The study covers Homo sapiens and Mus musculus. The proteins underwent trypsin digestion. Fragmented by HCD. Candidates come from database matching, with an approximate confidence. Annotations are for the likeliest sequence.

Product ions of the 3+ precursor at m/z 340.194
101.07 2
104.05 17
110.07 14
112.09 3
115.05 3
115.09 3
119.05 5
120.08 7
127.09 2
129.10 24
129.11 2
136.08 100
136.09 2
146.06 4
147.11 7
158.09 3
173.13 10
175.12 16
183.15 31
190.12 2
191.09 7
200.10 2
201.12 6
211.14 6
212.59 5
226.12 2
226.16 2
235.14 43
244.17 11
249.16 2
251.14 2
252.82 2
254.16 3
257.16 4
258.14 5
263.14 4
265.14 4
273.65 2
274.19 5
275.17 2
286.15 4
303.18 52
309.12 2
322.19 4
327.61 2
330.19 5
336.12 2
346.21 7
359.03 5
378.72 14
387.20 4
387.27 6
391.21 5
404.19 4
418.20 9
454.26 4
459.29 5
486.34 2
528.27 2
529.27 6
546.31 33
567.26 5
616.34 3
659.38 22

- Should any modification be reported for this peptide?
  No.

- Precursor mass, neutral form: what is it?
  1017.560 Da; that is (m/z − 1.00728) times 3.

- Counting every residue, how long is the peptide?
  The peptide is 8 residues long.

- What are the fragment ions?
  * 175.12 = y1
* 303.18 = y2
* 418.20 = y3
* 273.65 = y4²⁺
* 659.38 = y5
* 330.19 = y5²⁺
* 378.72 = y6²⁺
* 252.82 = y6³⁺
* 263.14 = b2
* 158.09 = y1-NH3
* 286.15 = y2-NH3
* 529.27 = y4-NH3
* 265.14 = y4-NH3²⁺
* 235.14 = a2
* 183.15 = int(PL-CO)
* 211.14 = int(PL)
* 454.26 = int(PLKD)
* 101.07 = imm. Q
* 112.09 = imm. R-NH3
* 129.11 = imm. R
* 136.08 = imm. Y

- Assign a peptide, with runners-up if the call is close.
  * YVPLKDQR 0.99